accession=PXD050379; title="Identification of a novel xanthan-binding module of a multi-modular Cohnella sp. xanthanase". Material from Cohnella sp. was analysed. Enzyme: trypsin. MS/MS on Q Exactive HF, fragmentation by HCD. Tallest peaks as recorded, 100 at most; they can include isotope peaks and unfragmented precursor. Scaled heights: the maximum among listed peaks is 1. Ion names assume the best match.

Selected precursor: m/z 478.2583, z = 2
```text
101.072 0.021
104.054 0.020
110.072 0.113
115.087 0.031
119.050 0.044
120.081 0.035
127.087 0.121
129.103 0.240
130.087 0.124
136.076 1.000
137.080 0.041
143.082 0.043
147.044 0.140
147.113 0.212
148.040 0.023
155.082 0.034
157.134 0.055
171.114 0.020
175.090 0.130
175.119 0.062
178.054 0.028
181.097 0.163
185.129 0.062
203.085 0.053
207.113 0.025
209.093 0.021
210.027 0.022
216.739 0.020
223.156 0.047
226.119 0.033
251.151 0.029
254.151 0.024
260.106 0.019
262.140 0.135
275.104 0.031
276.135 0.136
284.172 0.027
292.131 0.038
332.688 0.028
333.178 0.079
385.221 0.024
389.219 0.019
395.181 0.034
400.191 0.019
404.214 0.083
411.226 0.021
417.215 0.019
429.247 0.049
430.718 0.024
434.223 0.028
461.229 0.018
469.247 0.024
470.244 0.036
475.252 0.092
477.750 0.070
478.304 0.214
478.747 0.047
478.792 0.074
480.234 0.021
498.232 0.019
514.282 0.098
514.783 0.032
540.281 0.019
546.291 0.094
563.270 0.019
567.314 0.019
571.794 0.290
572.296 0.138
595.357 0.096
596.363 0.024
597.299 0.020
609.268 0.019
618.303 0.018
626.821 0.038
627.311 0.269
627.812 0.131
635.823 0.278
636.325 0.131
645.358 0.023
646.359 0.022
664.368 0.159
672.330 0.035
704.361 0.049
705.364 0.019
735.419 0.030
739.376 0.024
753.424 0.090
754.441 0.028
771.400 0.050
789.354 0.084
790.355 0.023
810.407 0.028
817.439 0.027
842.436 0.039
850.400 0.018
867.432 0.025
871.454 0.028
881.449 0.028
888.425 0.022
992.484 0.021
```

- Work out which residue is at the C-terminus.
  Lysine [K].

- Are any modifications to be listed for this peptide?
  Nope.

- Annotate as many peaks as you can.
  {"147.113": "y1 +K", "284.172": "y2 +H", "385.221": "y3 +T", "595.357": "y5 +PL", "753.424": "y7 +GT", "203.085": "b2 +AM", "260.106": "b3 +G", "129.103": "y1-H2O", "130.087": "y1-NH3", "735.419": "y7-H2O", "867.432": "y8-NH3", "434.223": "y8-NH3++", "175.090": "a2", "469.247": "precursor-H2O++", "104.054": "imm M", "110.072": "imm H", "596.363": "y5 isotope"}

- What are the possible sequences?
  AMGTPLTHK
Estimated confidence: firm, 99%

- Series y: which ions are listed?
  y1, y2, y3, y5 and y7.

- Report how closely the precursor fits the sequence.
  The error is +6.6 ppm relative to the theoretical m/z of 478.2551.